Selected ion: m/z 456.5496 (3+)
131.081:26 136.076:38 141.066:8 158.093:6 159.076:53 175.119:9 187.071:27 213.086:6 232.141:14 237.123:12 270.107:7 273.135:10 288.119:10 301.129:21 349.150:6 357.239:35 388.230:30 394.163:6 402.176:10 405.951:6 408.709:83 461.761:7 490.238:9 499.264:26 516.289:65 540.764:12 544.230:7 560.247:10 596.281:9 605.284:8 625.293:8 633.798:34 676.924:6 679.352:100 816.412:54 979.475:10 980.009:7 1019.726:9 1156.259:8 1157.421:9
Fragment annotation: y1 +R at 175.119, y2 +G at 232.141, y4 +GV at 388.230, y5 +Q at 516.289, y6 +Y at 679.352, y7 +H at 816.412, y7++ at 408.709, y8 +Y at 979.475, y8++ at 490.238, y9++ +T at 540.764, y10++ +E at 605.284, y11++ +G at 633.798, b2 +TG at 159.076, b3 +E at 288.119, y1-NH3 at 158.093, y5-NH3 at 499.264, y10-H2O++ at 596.281, b2-H2O at 141.066, b3-H2O at 270.107, a2 at 131.081, internal-GE at 187.071, internal-YH-CO at 273.135, internal-YH at 301.129, internal-YQG at 349.150, internal-ETY at 394.163, internal-TYH at 402.176, imm. Y at 136.076
Match: TGETYHYQGVGR (confidence 99%)
Modified residues: none
Elemental formula: C59H86N18O20
Monoisotopic mass: 1366.6266 Da
Matched intensity: 84%
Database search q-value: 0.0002
Protein: Uncharacterized protein (THSYN_15405, A0A2K8U9B9)
Residues: 553-564
Taxon: Candidatus Thiodictyon
Precursor neutral mass: 1366.627 Da

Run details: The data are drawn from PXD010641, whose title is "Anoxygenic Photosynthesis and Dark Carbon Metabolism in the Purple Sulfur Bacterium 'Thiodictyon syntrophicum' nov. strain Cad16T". Species sampled: Candidatus Thiodictyon syntrophicum str. Cad16. Recorded for this sample: strain: Cad16T; genome: GCA_002813775.1; material: cells from in situ dialysis bag culture; medium: autotrophic Pfennig's medium II; setting: Lake Cadagno chemocline, in situ. Digestion protease: trypsin. The mass spectrometer used was Q Exactive, with HCD as the fragmentation method.